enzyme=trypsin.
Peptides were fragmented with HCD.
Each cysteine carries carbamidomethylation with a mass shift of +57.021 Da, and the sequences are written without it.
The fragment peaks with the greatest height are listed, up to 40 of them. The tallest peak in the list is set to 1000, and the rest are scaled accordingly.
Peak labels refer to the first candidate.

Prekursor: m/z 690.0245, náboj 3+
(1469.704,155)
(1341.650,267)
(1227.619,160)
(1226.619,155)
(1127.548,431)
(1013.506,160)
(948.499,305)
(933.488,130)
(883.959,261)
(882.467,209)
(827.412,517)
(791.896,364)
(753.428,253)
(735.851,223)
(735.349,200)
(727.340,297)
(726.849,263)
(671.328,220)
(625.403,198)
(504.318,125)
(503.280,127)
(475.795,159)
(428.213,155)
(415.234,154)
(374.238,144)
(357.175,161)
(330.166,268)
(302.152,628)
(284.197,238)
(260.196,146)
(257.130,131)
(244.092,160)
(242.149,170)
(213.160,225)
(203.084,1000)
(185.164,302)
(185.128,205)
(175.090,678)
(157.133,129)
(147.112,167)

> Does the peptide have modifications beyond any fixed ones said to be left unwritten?
No, there is none to report.

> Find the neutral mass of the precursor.
By the relation M = (m/z − 1.00728) × 3, M is 2067.052 Da.

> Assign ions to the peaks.
  147.112 y1 +K
  260.196 y2 +L
  374.238 y3 +N
  503.280 y4 +E
  753.428 y6 +HL
  882.467 y7 +E
  1013.506 y8 +M
  1127.548 y9 +N
  1226.619 y10 +V
  1341.650 y11 +D
  671.328 y11^2+
  1469.704 y12 +Q
  735.349 y12^2+
  791.896 y13^2+ +L
  827.412 y14^2+ +A
  883.959 y15^2+ +L
  933.488 y16^2+ +V
  203.084 b2 +AM
  302.152 b3 +V
  415.234 b4 +L
  726.849 b13^2+
  175.090 a2
  157.133 int(LA-28)
  185.128 int(LA)
  185.164 int(VL-28)
  213.160 int(VL)
  242.149 int(LQ)
  244.092 int(QD)
  284.197 int(VLA)
  357.175 int(LQD)
  428.213 int(ALQD)
  735.851 y12^2+ iso1
  1227.619 y10 iso1

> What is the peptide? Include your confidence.
  AMVLALQDVNMEHLENLK: confident

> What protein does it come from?
RecQ-mediated genome instability protein 1 (RMI1, Q9H9A7), residues 603 to 620.

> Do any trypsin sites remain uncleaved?
No site was missed.